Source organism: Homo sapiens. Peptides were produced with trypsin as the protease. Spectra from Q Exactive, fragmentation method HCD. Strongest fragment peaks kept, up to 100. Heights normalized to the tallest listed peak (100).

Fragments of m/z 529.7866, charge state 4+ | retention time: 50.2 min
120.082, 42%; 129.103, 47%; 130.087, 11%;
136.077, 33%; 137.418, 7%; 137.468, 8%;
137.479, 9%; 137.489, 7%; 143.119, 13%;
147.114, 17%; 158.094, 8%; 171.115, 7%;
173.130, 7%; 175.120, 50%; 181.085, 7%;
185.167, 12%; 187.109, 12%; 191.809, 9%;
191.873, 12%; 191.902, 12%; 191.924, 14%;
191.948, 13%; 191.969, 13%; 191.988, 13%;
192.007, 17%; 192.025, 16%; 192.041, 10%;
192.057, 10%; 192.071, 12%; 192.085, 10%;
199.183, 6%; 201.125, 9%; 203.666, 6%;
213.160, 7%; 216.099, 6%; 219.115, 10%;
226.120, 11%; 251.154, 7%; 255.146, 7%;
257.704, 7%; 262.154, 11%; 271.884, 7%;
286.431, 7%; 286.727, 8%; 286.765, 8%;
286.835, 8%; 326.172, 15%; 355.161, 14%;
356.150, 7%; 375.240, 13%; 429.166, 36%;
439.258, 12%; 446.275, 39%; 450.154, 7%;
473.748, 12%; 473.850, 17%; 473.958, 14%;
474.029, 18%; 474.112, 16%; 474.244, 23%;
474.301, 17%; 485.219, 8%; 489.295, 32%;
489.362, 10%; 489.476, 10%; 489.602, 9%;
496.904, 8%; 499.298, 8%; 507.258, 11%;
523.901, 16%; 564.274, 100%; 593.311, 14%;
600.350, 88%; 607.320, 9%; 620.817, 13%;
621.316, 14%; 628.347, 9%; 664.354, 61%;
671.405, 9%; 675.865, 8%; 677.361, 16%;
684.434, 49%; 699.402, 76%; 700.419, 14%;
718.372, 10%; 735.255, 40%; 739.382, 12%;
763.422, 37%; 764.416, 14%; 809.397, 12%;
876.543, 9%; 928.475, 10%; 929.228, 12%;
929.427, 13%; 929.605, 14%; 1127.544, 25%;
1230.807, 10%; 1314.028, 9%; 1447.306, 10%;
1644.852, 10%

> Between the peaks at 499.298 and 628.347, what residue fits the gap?
A residue mass of 129.043, that of glutamate (E), matches the observed gap of 129.049.

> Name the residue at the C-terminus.
Arginine (R)

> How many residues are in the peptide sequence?
Length: 19 residues.

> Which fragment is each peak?
175.12 = y1 +R | 262.15 = y2 +S | 375.24 = y3 +L | 446.28 = y4 +A | 593.31 = y5 +M[+15.9949] | 664.35 = y6 +A | 763.42 = y7 +V | 499.30 = b4 | 628.35 = b5 +E | 1127.54 = b10 | 564.27 = b10 2+ | 620.82 = b11 2+ +L | 677.36 = b12 2+ +L | 158.09 = y1-NH3 | 718.37 = b13-NH3 2+ | 600.35 = a5 | 429.17 = int PSED | 621.32 = b11 2+ iso1

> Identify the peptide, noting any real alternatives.
* RKVDEAPSEDLLVAM[+15.9949]ALSR	near certain

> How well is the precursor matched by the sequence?
The mass error is +8.4 ppm, as the calculated m/z is 529.7821.

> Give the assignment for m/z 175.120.
m/z 175.120 corresponds to y1, i.e. the last residue (R), charge 1+.

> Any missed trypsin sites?
2; cleavage was missed after R1 and K2.